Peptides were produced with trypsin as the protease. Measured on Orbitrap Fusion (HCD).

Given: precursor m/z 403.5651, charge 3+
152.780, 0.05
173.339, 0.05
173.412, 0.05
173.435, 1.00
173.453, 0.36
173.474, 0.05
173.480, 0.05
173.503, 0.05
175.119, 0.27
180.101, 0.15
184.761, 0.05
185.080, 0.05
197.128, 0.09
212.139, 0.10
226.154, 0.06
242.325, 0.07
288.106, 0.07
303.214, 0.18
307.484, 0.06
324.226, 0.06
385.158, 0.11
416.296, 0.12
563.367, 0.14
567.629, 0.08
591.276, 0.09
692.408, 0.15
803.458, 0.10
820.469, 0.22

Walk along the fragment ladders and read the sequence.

The precursor m/z of 403.5651 at charge 3+ translates to a neutral mass of 1207.673 Da.

Here is the y series, read from the C-terminus and starting from water plus a proton (19.018):
y1 175.119: +156.101 = R
y2 303.214: +128.095 = K
y3 416.296: +113.082 = L/I
y4 563.367: +147.071 = F
y5 692.408: +129.041 = E
y6 820.469: +128.061 = Q
Gap between the last y ion and the whole peptide (MH+): 388.21 = a gap (residues unknown)

What the steps support is [388.21]QEFLKR; they leave the rest open. L = Leu or Ile.

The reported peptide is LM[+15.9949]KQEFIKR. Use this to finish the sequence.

388.21 = LM[+15.9949]K (calculated 388.214)
Whole peptide: calculated 1207.675 Da, measured 1207.673.

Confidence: 99%
Peaks accounted for: 175.12 = y1; 197.13 = b2-CH4SO; 303.21 = y2; 416.30 = y3; 563.37 = y4; 692.41 = y5; 820.47 = y6